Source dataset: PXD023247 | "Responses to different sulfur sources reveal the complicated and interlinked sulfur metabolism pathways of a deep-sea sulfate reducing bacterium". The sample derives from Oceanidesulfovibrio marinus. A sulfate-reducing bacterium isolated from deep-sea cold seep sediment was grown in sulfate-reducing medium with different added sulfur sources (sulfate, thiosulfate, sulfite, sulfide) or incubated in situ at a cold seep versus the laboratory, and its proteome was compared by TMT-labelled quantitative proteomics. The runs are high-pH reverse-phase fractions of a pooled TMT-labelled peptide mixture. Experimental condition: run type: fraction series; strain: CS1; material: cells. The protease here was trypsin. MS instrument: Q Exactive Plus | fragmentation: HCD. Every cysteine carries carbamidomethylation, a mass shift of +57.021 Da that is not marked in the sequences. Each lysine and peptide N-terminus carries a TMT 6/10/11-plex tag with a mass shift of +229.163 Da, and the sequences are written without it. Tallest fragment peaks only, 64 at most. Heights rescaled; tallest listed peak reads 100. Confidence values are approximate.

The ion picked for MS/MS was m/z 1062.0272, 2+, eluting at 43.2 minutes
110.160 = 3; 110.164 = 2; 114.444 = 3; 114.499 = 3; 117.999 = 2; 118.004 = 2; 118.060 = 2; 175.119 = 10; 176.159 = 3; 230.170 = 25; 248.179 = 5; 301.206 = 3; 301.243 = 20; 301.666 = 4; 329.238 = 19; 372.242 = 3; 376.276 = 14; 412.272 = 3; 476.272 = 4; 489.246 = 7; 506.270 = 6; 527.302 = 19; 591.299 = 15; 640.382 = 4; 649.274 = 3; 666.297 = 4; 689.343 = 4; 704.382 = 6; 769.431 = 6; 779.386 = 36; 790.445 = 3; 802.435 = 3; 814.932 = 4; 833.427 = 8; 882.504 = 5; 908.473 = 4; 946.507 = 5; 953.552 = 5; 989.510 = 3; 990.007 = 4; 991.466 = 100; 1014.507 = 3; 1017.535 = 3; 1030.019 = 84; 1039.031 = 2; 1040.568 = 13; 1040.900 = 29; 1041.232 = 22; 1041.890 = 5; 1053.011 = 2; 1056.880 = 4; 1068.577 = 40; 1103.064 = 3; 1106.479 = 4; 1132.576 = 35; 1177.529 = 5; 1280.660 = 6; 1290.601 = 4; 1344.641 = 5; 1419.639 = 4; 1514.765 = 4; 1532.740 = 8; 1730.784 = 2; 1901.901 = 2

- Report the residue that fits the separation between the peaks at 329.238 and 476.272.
  The spacing comes out at 147.034. That corresponds to methionine (M) with oxidation, residue mass 147.035.

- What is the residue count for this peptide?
  Number of residues: 16.

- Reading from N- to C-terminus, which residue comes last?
  It is arginine (R).

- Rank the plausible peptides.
    VM[Oxidation]DIEIADPDLCPAYR [confident]

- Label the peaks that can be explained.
  * 175.12 = y1
* 230.17 = tag ion
* 301.24 = a1
* 329.24 = b1
* 412.27 = b2-CH4SO
* 476.27 = b2
* 489.25 = y4-NH3
* 506.27 = y4
* 527.30 = b3-CH4SO
* 591.30 = b3
* 640.38 = b4-CH4SO
* 649.27 = y5-NH3
* 666.30 = y5
* 704.38 = b4
* 769.43 = b5-CH4SO
* 779.39 = y6
* 833.43 = b5
* 882.50 = b6-CH4SO
* 946.51 = b6
* 953.55 = b7-CH4SO
* 991.47 = y8
* 1017.54 = b7
* 1030.02 = parent-CH4SO++
* 1053.01 = parent-H2O++
* 1068.58 = b8-CH4SO
* 1106.48 = y9
* 1132.58 = b8
* 1177.53 = y10
* 1280.66 = b10-CH4SO
* 1290.60 = y11
* 1344.64 = b10
* 1419.64 = y12
* 1532.74 = y13

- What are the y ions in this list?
  y1, y4, y5, y6, y8, y9, y10, y11, y12 and y13.